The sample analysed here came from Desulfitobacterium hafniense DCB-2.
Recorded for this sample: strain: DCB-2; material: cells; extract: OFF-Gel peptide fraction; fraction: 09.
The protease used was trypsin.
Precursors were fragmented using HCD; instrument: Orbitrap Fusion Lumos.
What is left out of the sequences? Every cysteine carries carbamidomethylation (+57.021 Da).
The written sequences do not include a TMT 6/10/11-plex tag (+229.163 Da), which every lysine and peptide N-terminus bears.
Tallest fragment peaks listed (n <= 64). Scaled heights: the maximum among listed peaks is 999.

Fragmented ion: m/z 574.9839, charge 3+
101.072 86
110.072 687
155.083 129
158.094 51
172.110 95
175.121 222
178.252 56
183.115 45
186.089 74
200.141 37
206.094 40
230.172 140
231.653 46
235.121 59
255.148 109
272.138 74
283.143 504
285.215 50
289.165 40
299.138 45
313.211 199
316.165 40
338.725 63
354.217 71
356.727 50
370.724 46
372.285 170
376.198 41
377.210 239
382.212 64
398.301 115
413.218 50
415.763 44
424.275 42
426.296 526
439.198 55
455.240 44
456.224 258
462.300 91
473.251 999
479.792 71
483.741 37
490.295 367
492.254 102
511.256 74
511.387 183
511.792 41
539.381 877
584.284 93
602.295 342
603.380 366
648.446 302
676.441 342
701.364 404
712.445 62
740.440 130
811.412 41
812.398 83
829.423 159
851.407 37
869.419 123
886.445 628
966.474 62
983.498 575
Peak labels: 175.121 [y1] | 289.165 [y2] | 376.198 [y3] | 473.251 [y4] | 602.295 [y5] | 701.364 [y6] | 829.423 [y7] | 886.445 [y8] | 983.498 [y9] | 492.254 [y9++] | 377.210 [b1] | 490.295 [b2] | 603.380 [b3] | 740.440 [b4] | 370.724 [b4++] | 511.792 [b7++] | 158.094 [y1-NH3] | 272.138 [y2-NH3] | 455.240 [y4-H2O] | 456.224 [y4-NH3] | 584.284 [y5-H2O] | 811.412 [y7-H2O] | 812.398 [y7-NH3] | 869.419 [y8-NH3] | 966.474 [y9-NH3] | 483.741 [y9-NH3++] | 426.296 [b2-CH4SO] | 539.381 [b3-CH4SO] | 676.441 [b4-CH4SO] | 462.300 [a2] | 712.445 [a4] | 155.083 [PG internal] | 186.089 [GQ internal] | 235.121 [HP internal] | 283.143 [PGQ internal] | 299.138 [PSN internal] | 382.212 [PGQV internal] | 511.256 [PGQVE internal] | 101.072 [Imm-Q] | 110.072 [Imm-H] | 230.172 [tag ion]
Peptide candidates: {"M[+15.9949]IIHPGQVEPSNR": "confident"}
Modifications: oxidation on M1
Formula: C71[13C]4H124N21[15N]O22S
Error: +12.3 ppm
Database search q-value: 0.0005
Species: Desulfitobacterium hafniense